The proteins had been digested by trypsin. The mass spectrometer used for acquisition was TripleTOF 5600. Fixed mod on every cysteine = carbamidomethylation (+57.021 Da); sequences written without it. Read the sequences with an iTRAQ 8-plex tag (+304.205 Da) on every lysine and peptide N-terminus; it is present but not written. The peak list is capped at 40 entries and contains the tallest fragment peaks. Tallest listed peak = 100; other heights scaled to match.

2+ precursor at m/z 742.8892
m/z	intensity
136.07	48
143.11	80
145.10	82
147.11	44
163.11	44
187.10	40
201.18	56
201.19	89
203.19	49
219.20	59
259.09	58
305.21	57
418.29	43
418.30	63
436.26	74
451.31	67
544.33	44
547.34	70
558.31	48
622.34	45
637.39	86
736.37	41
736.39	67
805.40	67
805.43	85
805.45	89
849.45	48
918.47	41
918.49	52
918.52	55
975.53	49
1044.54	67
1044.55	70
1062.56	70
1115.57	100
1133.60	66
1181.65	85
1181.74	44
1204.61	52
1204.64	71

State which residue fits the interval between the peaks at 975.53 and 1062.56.
They sit 87.03 apart, and that matches serine (S) (residue mass 87.03).

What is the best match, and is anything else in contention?
IEEELGSAAVY
Confidence in the match: 99%

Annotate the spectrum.
136.07 immonium Y, 305.21 cleaved tag, 418.30 b1, 547.34 b2, 805.43 b4, 918.52 b5, 975.53 b6, 1044.55 b7-H2O, 1062.56 b7, 1133.60 b8, 1204.64 b9

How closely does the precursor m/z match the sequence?
m/z (calc) = 742.8929; error = -5.0 ppm.

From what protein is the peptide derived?
phosphopyruvate hydratase (Ahy_B05g074162, A0A444YY24), residues 423 to 433; number of other genes with the same peptide: 2.